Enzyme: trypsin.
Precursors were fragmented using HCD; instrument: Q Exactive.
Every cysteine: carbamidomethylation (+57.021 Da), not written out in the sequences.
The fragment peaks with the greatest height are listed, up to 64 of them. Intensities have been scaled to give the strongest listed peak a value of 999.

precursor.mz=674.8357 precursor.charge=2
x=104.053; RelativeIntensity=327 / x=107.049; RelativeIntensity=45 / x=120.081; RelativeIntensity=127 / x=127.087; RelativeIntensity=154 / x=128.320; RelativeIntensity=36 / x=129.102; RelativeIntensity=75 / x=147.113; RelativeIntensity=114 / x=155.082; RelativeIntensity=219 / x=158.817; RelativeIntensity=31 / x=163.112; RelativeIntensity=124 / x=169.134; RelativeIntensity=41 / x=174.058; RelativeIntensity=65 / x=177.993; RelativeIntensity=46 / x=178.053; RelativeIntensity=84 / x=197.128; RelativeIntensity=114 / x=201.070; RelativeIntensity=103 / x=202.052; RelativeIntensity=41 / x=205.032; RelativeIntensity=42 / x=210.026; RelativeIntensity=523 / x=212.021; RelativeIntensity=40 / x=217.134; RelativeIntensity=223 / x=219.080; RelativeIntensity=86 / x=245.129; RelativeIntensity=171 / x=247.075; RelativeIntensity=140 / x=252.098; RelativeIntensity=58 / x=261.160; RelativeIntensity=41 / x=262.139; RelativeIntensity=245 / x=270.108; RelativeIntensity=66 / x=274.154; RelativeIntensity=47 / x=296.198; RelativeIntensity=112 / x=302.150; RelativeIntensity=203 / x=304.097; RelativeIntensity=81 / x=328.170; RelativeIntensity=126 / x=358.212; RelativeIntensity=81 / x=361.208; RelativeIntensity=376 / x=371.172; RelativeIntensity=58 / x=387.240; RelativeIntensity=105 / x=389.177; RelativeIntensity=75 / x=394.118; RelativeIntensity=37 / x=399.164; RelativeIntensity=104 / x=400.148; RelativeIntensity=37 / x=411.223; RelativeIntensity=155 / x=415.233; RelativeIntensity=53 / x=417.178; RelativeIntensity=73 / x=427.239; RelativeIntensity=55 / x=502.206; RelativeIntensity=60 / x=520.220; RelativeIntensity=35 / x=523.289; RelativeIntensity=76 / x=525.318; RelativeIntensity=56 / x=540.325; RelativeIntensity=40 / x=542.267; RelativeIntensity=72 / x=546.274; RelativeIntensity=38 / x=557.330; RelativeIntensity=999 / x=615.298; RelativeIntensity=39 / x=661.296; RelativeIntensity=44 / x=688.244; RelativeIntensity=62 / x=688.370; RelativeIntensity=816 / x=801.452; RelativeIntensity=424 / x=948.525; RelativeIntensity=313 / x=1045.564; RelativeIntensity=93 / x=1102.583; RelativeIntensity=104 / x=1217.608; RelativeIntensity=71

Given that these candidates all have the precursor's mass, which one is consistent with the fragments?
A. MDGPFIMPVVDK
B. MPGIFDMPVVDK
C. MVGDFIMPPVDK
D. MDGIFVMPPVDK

Which one? A, MDGPFIMPVVDK. The counts of b and y ions that match are 14 for A, 8 for B, 4 for C and 10 for D.

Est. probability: 99%
Fragment assignments:
104.053 → imm M
120.081 → imm F
127.087 → int. GP-CO
129.102 → y1-H2O
147.113 → y1
155.082 → int. GP
169.134 → int. PV-CO
197.128 → int. PV
217.134 → int. PF-CO
219.080 → a2
245.129 → int. PF
247.075 → b2
261.160 → int. FI
262.139 → y2
270.108 → int. DGP
296.198 → int. PVV
302.150 → int. GPF
304.097 → b3
328.170 → int. MPV
358.212 → int. PFI
361.208 → y3
411.223 → int. PVVD
415.233 → int. GPFI
417.178 → int. DGPF
427.239 → int. MPVV
523.289 → y9 2+
557.330 → y5
661.296 → b6
688.370 → y6
801.452 → y7
948.525 → y8
1045.564 → y9
1102.583 → y10
1217.608 → y11